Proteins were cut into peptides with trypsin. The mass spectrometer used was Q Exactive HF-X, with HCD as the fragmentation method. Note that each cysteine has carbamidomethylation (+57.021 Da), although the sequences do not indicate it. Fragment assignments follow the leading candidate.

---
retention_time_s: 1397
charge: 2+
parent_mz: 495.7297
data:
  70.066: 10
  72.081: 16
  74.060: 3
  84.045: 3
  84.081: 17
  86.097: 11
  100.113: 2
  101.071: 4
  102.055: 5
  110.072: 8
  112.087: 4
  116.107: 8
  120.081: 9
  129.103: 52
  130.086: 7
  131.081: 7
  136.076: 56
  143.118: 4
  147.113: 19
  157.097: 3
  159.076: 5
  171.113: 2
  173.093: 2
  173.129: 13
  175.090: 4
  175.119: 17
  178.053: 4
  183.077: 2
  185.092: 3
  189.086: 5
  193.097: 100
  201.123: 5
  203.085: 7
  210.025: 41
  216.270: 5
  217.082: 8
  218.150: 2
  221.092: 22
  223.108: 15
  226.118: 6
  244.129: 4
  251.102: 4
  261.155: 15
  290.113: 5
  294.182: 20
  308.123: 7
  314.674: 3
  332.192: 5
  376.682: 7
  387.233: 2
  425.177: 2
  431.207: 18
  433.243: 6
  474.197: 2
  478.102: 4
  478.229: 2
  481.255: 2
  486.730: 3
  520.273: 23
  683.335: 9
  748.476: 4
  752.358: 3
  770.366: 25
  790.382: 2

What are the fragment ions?
147.113 y1 +K
261.155 y2 +N
332.192 y3 +A
433.243 y4 +T
520.273 y5 +S
683.335 y6 +Y
770.366 y7 +S
221.092 b2 +GY
308.123 b3 +S
129.103 y1-18
130.086 y1-17
244.129 y2-17
752.358 y7-18
376.682 y7-18^2
290.113 b3-18
193.097 a2
173.093 int TA
189.086 int ST
223.108 int YS-28
251.102 int YS
74.060 imm(T)
84.081 imm(K-17)
136.076 imm(Y)

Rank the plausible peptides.
GYSYSTANK (99%)

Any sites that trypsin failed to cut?
Zero missed sites.

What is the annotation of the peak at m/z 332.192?
The peak at m/z 332.192 comes from y3, that is, the last 3 residues (ANK), charge 1+.

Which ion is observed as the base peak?
The ion a2 accounts for m/z 193.097: the first 2 residues (GY), charge 1+, minus CO.

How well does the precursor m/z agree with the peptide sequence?
theoretical_mz=495.7300; error=-0.6 ppm.